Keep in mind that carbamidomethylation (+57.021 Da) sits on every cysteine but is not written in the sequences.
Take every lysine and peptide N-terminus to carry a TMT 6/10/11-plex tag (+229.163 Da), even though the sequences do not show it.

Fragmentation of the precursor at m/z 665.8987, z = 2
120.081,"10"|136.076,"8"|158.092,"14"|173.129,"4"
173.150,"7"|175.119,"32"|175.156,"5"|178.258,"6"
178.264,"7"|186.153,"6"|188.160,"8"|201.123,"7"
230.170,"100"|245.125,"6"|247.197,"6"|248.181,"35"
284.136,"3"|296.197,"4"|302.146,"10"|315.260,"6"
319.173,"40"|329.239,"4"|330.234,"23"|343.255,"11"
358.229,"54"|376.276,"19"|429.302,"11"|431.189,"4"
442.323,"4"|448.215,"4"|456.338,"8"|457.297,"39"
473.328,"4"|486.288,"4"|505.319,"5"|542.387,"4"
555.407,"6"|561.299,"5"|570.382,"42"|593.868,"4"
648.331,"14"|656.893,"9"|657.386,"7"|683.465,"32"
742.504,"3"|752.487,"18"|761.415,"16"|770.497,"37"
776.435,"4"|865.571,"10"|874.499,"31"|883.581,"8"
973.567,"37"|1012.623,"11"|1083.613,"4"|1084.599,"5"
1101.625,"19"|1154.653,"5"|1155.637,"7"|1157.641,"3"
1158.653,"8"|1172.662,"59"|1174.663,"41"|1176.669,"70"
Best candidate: QVLLSLEGSR
Confidence in the match: 99%
Mods: only the fixed ones; Theoretical neutral mass: 1329.7819 Da; Error: +0.7 ppm; Share of listed intensity explained: 61%; Cleavages seen: 8 of 9; Order not shown by the fragments: G8-S9
Fragment ions: 230.170 whole tag, 358.229 b1, 570.382 b3, 319.173 y3, 457.297 b2, 973.567 y9, 770.497 b5, 683.465 b4, 175.119 y1, 874.499 y8, 330.234 a1, 752.487 b5-H2O, 761.415 y7, 158.092 y1-NH3, 648.331 y6, 429.302 a2, 1012.623 b7, 302.146 y3-NH3, 865.571 b6-H2O, 656.893 prec-H2O(2+), 883.581 b6, 657.386 prec-NH3(2+), 201.123 int LS, 245.125 y2-NH3, 561.299 y5, 542.387 a3, 173.129 int LS-CO, 448.215 y4, 431.189 y4-NH3, 742.504 a5

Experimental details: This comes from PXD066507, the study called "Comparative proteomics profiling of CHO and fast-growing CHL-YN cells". Source species: Cricetulus griseus. Sample conditions: tmt channels: CHO-K1-IgG cells, CHL-YN-IgG cells, lung tissue (triplicates); fraction: 12. Cleaved with trypsin. MS instrument: Orbitrap Fusion Lumos | fragmentation: HCD.